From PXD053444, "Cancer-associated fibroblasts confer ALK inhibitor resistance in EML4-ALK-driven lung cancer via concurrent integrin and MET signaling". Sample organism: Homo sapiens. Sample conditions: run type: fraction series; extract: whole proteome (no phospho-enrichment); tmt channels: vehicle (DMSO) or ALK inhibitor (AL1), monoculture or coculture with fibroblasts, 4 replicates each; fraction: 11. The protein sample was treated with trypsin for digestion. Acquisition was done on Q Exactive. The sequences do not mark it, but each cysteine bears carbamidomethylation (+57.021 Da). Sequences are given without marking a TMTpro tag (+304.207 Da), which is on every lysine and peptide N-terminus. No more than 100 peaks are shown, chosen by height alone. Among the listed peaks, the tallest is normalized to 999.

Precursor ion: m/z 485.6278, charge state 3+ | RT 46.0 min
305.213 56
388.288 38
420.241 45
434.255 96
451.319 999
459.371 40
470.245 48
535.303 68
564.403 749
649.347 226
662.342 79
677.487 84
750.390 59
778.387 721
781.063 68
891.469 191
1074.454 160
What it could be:
1. ETNELLK, probability 0.98
Mods: only the fixed ones; Molecular formula: C52[13C]14H113N11[15N]4O20; Calculated mass: 1453.8637 Da; Intensity explained: 87%; Backbone bonds with an ion: 6 of 6; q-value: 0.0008; From protein: Syntaxin-12 (STX12, Q86Y82); Residues: 76-82
Fragment annotation: [(305.213, "whole tag"), (434.255, "b1"), (451.319, "y1"), (535.303, "b2"), (564.403, "y2"), (649.347, "b3"), (677.487, "y3"), (750.390, "a4"), (778.387, "b4"), (891.469, "b5")]